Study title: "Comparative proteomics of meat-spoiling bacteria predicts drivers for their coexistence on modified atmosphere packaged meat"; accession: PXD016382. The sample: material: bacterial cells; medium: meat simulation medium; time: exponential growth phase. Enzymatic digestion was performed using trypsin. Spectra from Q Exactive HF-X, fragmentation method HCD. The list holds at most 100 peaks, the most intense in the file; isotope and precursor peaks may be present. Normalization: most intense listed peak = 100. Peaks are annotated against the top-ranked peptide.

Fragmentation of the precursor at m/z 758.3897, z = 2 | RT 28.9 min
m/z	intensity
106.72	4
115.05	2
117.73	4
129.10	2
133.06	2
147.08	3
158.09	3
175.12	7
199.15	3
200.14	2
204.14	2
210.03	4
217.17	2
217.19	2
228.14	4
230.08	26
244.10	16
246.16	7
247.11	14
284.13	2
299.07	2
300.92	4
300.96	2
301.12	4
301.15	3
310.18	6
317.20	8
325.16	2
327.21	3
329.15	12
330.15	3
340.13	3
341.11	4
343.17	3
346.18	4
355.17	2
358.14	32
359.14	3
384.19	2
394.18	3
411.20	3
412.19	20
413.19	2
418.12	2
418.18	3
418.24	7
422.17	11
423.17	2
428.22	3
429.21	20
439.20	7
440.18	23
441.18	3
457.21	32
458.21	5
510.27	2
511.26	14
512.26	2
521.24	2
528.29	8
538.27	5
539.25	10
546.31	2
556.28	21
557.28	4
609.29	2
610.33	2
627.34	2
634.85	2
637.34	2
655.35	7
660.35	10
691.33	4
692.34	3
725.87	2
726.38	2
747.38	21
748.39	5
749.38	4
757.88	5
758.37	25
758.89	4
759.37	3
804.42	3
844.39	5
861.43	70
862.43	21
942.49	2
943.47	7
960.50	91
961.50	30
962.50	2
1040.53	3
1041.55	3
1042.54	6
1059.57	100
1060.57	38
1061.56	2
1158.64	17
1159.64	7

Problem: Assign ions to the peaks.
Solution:
| m/z | ion |
|---|---|
| 175.12 | y1 +R |
| 246.16 | y2 +A |
| 317.20 | y3 +A |
| 418.24 | y4 +T |
| 546.31 | y5 +Q |
| 660.35 | y6 +N |
| 747.38 | y7 +S |
| 861.43 | y8 +N |
| 960.50 | y9 +V |
| 1059.57 | y10 +V |
| 1158.64 | y11 +V |
| 115.05 | b2 +GG |
| 230.08 | b3 +D |
| 358.14 | b4 +Q |
| 457.21 | b5 +V |
| 556.28 | b6 +V |
| 655.35 | b7 +V |
| 158.09 | y1-NH3 |
| 844.39 | y8-NH3 |
| 942.49 | y9-H2O |
| 943.47 | y9-NH3 |
| 1041.55 | y10-H2O |
| 1042.54 | y10-NH3 |
| 634.85 | y12-H2O^2+ |
| 340.13 | b4-H2O |
| 341.11 | b4-NH3 |
| 439.20 | b5-H2O |
| 440.18 | b5-NH3 |
| 538.27 | b6-H2O |
| 539.25 | b6-NH3 |
| 637.34 | b7-H2O |
| 330.15 | a4 |
| 429.21 | a5 |
| 528.29 | a6 |
| 199.15 | int. VV |
| 200.14 | int. QV-CO |
| 228.14 | int. QV |
| 244.10 | int. DQ |
| 301.12 | int. GDQ |
| 301.15 | int. VNS |
| 327.21 | int. QVV |
| 343.17 | int. DQV |
| 359.14 | b4 isotope |
| 441.18 | b5-NH3 isotope |
| 458.21 | b5 isotope |
| 557.28 | b6 isotope |
| 748.39 | y7 isotope |
| 862.43 | y8 isotope |
| 961.50 | y9 isotope |
| 962.50 | y9 2nd isotope |
| 1060.57 | y10 isotope |
| 1159.64 | y11 isotope |

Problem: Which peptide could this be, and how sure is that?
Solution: {"GGDQVVVNSNQTAAR": "firm, 99%"}

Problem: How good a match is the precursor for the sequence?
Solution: The error is +13.9 ppm, given a calculated m/z of 758.3791.

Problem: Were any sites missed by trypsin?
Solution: It has none.

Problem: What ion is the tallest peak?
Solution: Peak at m/z 1059.57, assigned y10: the last 10 residues (VVNSNQTAAR), charge 1+.